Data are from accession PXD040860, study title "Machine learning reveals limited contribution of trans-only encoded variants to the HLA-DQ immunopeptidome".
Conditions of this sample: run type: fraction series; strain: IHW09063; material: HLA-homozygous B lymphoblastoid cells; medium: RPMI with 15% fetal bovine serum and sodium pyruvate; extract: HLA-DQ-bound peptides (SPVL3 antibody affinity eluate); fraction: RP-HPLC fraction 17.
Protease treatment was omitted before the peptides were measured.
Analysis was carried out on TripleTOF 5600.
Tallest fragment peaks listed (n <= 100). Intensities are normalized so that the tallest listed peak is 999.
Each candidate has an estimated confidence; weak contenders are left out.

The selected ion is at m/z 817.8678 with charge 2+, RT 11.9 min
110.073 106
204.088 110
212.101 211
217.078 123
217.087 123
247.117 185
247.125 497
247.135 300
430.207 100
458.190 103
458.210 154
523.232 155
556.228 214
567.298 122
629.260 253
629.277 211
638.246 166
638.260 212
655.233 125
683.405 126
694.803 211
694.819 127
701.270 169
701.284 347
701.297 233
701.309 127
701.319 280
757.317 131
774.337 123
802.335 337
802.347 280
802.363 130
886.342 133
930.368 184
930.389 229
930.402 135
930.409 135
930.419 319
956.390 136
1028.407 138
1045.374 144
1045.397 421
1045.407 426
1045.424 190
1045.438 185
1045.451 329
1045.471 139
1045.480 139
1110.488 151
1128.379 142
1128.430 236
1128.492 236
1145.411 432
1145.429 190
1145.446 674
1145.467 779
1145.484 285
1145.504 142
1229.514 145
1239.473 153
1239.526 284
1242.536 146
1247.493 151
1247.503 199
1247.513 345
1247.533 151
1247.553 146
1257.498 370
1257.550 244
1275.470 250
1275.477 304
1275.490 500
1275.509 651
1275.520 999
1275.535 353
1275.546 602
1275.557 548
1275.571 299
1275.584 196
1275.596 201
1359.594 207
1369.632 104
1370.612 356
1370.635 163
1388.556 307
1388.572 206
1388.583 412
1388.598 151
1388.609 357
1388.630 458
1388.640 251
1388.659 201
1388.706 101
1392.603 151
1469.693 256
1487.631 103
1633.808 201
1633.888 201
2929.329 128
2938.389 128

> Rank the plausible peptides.
RDGEDQTQDTELVE - 99%

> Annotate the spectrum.
y2	247.125
b4	458.190
b6	701.284
b7	802.335
b8	930.389
b9	1045.424
b11	1275.509
b11(2+)	638.260
b12	1388.598
b12(2+)	694.803
y9-17	1045.471
b9-17	1028.407
b11-18	1257.498
b11-18(2+)	629.260
b12-18	1370.612
a4	430.207
a7	774.337
a11	1247.513

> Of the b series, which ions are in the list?
b4, b6, b7, b8, b9, b11 and b12.

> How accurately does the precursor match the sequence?
The computed m/z is 817.8606; the error is therefore +8.7 ppm.

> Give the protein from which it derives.
HLA class I histocompatibility antigen, A alpha chain (HLA-A, P04439), residues 243 to 256 (not unique: other genes encoding it, 3).